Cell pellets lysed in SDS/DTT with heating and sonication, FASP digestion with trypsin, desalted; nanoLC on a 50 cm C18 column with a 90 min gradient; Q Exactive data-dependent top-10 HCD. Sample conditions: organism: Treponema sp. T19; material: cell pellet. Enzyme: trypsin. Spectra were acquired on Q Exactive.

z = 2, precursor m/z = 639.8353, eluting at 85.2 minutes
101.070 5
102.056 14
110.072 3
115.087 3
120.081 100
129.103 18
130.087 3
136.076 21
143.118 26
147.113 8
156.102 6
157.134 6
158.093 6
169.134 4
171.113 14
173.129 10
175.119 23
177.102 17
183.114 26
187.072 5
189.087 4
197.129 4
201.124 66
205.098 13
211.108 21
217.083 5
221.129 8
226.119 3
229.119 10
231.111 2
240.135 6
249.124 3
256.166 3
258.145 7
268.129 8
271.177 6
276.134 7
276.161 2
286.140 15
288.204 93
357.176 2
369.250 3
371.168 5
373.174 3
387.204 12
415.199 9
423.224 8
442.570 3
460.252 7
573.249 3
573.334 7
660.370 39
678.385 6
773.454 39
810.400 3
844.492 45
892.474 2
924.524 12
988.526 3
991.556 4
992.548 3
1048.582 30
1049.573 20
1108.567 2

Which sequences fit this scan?
GLDTDVAALFEK (0.99)

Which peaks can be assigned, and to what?
147.11 (y1), 423.22 (y3), 678.39 (y6), 892.47 (y8), 171.11 (b2), 286.14 (b3), 129.10 (y1-H2O), 130.09 (y1-NH3), 660.37 (y6-H2O), 268.13 (b3-H2O), 143.12 (a2), 258.15 (a3), 256.17 (internal-AAL), 357.18 (internal-DVAA), 102.06 (Imm-E), 120.08 (Imm-F)
Apparently also in the isolation window: EVGFALSLGDLR (2+), giving 175.12 (y1), 229.12 (b2), 288.20 (y2), 460.25 (y4), 573.33 (y5), 773.45 (y7), 844.49 (y8), 991.56 (y9), 1048.58 (y10)